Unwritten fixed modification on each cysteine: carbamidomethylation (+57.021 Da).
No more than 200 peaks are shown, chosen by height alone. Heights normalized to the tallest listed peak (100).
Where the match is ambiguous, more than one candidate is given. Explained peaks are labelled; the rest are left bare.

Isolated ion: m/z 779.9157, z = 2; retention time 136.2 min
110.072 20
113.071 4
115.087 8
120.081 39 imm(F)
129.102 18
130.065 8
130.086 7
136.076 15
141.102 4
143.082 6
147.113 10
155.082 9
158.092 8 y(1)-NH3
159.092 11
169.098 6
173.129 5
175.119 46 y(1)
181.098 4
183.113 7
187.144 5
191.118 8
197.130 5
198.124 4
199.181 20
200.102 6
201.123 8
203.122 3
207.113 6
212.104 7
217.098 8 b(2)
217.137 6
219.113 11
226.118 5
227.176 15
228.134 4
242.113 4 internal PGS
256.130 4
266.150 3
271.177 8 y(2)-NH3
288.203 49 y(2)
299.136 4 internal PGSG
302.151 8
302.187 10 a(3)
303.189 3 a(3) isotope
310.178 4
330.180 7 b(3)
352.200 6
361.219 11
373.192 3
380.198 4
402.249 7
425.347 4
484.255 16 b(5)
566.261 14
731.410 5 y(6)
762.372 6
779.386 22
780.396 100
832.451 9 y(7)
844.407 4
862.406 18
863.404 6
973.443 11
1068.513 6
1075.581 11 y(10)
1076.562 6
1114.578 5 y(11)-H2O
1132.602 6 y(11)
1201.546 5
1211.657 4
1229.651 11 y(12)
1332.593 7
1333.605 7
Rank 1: FS[-18.0106]LPGSGVTLSQDLR (prob. 0.85)
Modifications: dehydration on S2
Cleavages seen: 8 of 14
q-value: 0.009
Source protein: Radial spoke head protein 9 homolog (RSP9, Q27YU5)
Protein's organism: Chlamydomonas reinhardtii
Order not fixed by the main ion series: F1-S2, S6-V8, L10-D13

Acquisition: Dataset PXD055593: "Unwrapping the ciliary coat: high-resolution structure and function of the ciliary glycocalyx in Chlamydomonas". The sample was sourced from Chlamydomonas reinhardtii. Recorded for this sample: strain: M32; genotype: wild type; material: isolated cilia. The peptides result from digestion with trypsin. Data were collected with HCD fragmentation on Q Exactive HF.